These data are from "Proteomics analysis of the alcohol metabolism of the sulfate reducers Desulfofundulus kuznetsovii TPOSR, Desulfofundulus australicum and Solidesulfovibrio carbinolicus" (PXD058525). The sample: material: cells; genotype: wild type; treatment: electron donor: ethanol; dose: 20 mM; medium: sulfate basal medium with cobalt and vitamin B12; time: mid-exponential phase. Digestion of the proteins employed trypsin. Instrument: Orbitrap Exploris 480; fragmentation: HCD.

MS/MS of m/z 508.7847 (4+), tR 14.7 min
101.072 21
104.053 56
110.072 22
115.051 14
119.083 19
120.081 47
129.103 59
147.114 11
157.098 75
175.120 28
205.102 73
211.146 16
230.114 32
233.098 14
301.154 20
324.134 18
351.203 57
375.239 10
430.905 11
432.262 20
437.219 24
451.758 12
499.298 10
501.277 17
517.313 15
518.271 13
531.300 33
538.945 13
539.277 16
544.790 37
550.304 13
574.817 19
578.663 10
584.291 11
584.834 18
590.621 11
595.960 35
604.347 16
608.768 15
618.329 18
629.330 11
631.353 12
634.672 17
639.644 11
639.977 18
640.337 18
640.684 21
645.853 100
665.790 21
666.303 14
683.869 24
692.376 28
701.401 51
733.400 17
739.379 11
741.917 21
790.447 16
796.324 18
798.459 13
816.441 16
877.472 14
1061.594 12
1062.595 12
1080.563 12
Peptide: IADHLVSQQRLPQNGTVR
Confidence: 0.99
Modified residues: none
Elemental formula: C86H146N30O27
Monoisotopic mass: 2031.0974 Da
Mass error: +6.1 ppm
Bond coverage: 9 of 17
Measured neutral mass: 2031.110 Da
Peak assignments:
mz,ion
175.120,y1
375.239,y3
432.262,y4
584.834,y10(2+)
692.376,y12(2+)
741.917,y13(2+)
798.459,y14(2+)
437.219,b4
550.304,b5
574.817,b10(2+)
631.353,b11(2+)
683.869,y12-17(2+)
733.400,y13-17(2+)
101.072,imm(Q)
110.072,imm(H)